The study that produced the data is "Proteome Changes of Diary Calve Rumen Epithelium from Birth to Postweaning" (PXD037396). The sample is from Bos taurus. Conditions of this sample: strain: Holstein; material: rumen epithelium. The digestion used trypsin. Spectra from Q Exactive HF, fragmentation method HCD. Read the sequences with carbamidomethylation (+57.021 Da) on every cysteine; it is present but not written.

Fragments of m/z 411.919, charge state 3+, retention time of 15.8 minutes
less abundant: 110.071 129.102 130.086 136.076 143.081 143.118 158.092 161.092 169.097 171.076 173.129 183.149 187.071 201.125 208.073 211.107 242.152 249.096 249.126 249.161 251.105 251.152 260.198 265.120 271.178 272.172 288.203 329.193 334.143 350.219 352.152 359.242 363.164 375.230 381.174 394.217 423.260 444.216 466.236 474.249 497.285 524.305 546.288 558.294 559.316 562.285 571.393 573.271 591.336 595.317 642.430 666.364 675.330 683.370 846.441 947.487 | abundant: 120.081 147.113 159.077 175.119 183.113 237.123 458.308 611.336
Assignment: HKQTPALVALR
Assignment confidence: 99%
Other contenders: none close
Mods: none
Monoisotopic mass: 1232.7353 Da
Explained intensity: 19%
Bonds covered: 7 of 10
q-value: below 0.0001
Precursor neutral mass: 1232.735 Da
Order not shown by the fragments: H1-Q3, T4-P5
Ions assigned: 175.119 is y1+ | 458.308 is y4+ | 110.071 is H immonium | 571.393 is y5+ | 359.242 is y3+ | 642.430 is y6+ | 158.092 is y1-NH3+ | 271.178 is y2-NH3+ | 288.203 is y2+ | 394.217 is b3+